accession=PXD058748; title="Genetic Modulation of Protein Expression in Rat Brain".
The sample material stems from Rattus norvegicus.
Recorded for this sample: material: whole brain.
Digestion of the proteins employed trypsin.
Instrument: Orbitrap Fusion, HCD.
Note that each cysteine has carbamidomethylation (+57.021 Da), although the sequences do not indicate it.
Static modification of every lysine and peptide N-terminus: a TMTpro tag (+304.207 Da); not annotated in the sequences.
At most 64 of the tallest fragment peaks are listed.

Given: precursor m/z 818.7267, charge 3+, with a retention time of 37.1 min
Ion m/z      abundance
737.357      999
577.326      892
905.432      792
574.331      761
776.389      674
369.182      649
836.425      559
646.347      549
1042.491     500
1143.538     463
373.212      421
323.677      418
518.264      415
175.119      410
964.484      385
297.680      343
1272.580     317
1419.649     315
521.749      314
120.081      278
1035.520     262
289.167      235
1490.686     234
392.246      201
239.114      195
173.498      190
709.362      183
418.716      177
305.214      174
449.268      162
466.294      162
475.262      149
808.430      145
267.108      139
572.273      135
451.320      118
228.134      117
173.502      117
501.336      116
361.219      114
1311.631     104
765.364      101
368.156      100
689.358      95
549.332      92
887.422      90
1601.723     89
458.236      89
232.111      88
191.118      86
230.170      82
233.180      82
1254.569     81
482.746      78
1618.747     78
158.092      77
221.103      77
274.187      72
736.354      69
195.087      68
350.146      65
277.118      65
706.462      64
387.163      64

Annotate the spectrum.
- 175.119: y1
- 274.187: y2
- 361.219: y3
- 475.262: y4
- 574.331: y5
- 689.358: y6
- 776.389: y7
- 905.432: y8
- 1042.491: y9
- 521.749: y9++
- 1143.538: y10
- 572.273: y10++
- 1272.580: y11
- 1419.649: y12
- 1490.686: y13
- 1618.747: y14
- 392.246: b1
- 449.268: b2
- 577.326: b3
- 737.357: b4
- 836.425: b5
- 964.484: b6
- 1035.520: b7
- 1311.631: b9
- 158.092: y1-NH3
- 458.236: y4-NH3
- 887.422: y8-H2O
- 1254.569: y11-H2O
- 1601.723: y14-NH3
- 549.332: a3
- 709.362: a4
- 808.430: a5
- 221.103: internal TH-H2O
- 228.134: internal VQ
- 239.114: internal TH
- 267.108: internal HE
- 277.118: internal FE
- 350.146: internal ETH-H2O
- 368.156: internal ETH
- 120.081: imm F
- 305.214: whole tag

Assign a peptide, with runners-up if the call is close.
SGQCVQAFETHESDVNSVR
Estimated probability: 99%